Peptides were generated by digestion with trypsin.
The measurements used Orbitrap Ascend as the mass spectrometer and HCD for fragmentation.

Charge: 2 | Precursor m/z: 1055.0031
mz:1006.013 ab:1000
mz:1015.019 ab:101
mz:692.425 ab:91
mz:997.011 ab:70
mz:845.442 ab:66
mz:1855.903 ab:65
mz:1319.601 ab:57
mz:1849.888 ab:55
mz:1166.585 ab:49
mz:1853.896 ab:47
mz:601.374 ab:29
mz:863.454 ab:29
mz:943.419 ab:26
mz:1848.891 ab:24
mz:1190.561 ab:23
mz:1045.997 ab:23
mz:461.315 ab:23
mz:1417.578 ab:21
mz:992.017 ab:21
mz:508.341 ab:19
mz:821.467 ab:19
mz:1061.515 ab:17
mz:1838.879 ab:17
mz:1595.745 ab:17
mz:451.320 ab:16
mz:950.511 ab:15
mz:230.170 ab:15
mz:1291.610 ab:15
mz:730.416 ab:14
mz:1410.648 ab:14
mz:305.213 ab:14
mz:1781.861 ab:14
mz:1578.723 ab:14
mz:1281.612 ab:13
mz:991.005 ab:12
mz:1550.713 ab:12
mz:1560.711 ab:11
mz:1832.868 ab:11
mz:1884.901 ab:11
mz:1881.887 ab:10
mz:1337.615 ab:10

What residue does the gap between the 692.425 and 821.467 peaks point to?
It works out to 129.042, which fits glutamate (E) (residue mass 129.043).

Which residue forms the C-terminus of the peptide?
Lysine, i.e. K.

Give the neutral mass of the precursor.
The value is 2107.992 Da, the product of (m/z − 1.00728) and 2.

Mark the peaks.
| m/z | ion |
|---|---|
| 305.213 | cleaved tag |
| 451.320 | y1 |
| 461.315 | b1 |
| 508.341 | y2 |
| 601.374 | b3-H3PO4 |
| 692.425 | y4 |
| 730.416 | b4-H3PO4 |
| 821.467 | y5 |
| 845.442 | b5-H3PO4 |
| 943.419 | b5 |
| 950.511 | y6 |
| 1006.013 | precursor-H3PO4++ |
| 1045.997 | precursor-H2O++ |
| 1061.515 | b7-H3PO4 |
| 1166.585 | y8 |
| 1190.561 | b8-H3PO4 |
| 1281.612 | y9 |
| 1319.601 | b9-H3PO4 |
| 1410.648 | y10 |
| 1417.578 | b9 |
| 1550.713 | y12-H3PO4 |
| 1560.711 | b12-H3PO4 |

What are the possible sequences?
1. [TMTpro]-RAS[Phospho]EDSEEEPSGK[TMTpro] (high, 99%)